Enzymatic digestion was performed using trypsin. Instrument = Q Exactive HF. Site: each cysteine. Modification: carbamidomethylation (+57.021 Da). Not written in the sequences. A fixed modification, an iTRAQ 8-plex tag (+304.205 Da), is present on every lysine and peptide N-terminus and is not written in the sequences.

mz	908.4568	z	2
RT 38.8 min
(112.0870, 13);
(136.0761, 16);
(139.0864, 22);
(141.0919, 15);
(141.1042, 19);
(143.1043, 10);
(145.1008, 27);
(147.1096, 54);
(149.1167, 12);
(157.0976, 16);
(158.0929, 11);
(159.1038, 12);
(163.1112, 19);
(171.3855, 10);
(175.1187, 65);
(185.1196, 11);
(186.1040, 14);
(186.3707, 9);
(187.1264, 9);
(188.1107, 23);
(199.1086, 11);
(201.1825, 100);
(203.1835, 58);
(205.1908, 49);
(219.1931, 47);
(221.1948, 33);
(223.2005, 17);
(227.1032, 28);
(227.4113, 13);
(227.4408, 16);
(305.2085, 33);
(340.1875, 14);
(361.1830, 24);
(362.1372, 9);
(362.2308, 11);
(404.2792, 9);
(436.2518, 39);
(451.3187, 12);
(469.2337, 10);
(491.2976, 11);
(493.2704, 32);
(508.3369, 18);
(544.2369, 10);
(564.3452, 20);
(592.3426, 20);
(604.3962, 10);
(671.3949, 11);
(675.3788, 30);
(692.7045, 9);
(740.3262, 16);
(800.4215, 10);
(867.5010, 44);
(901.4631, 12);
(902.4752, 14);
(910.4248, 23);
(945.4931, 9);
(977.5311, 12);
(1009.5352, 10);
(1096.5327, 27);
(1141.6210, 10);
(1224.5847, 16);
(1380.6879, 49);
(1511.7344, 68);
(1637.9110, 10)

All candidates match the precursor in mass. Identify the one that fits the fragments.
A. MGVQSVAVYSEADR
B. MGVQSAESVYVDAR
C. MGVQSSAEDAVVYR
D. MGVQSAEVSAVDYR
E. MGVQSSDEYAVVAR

MGVQSVAVYSEADR, labeled A.

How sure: very high, 99%
Labelled peaks: 175.1187 [y1+] | 361.1830 [y3+] | 740.3262 [y6+] | 910.4248 [y8+] | 1096.5327 [y10+] | 1224.5847 [y11+] | 1380.6879 [y13+] | 436.2518 [b1+] | 493.2704 [b2+] | 592.3426 [b3+] | 977.5311 [b7+] | 158.0929 [y1-NH3+] | 564.3452 [a3+] | 112.0870 [Imm-R-NH3] | 136.0761 [Imm-Y]